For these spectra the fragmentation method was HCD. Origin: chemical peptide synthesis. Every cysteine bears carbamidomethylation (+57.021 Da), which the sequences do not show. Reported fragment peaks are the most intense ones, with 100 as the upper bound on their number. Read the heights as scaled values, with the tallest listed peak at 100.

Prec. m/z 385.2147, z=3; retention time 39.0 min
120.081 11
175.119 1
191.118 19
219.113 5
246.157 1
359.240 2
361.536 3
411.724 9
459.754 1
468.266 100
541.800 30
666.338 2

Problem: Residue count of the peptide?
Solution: 9 residues in total.

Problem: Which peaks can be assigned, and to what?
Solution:
mz,ion
175.119,y1
246.157,y2
359.240,y3
666.338,y5
411.724,y6++
468.266,y7++
541.800,y8++
361.536,y8+++
219.113,b2
459.754,y7-NH3++
191.118,a2
120.081,imm F

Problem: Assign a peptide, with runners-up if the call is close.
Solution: AFIRFCLAR (prob. 0.99)